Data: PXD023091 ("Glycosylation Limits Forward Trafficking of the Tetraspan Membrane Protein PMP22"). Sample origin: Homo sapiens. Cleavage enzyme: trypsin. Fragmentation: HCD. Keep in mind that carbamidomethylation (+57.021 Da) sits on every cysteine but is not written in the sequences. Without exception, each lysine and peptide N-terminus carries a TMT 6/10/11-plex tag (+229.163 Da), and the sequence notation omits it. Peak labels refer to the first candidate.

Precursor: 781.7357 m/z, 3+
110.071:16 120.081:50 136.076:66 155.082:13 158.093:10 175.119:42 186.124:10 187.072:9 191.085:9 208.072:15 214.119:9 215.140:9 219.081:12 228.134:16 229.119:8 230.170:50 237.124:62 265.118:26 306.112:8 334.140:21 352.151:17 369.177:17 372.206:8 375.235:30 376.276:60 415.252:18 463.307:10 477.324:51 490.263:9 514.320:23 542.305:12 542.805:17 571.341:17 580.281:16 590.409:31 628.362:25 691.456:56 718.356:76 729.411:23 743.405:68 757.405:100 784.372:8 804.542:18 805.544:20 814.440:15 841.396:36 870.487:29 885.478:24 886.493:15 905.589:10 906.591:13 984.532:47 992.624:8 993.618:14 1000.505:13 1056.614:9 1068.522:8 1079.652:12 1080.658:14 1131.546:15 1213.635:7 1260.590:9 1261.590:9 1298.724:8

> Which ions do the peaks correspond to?
175.12  y1 +R
375.24  y3 +LS
490.26  y4 +D
743.41  y7 +PGV
372.21  y7++
814.44  y8 +A
885.48  y9 +A
1000.51  y10 +D
1131.55  y11 +M
1260.59  y12 +E
415.25  b2 +GQ
514.32  b3 +V
571.34  b4 +G
628.36  b5 +G
757.41  b6 +E
870.49  b7 +I
984.53  b8 +N
158.09  y1-NH3
237.12  y4-NH3++
729.41  a6
214.12  internal VGG
369.18  internal PGVD
230.17  whole tag
1261.59  y12 M+1

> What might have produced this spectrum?
GQVGGEINVEMDAAPGVDLSR
Est. probability: 99%
Other possibilities: none

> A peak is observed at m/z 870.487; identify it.
m/z 870.487: b7, the first 7 residues (GQVGGEI), charge 1+.

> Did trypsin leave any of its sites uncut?
Missed sites: 0.

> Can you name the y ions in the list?
y1, y3, y4, y7, y8, y9, y10, y11 and y12.

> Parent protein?
Keratin, type I cytoskeletal 17 (KRT17, Q04695), residues 231 to 251.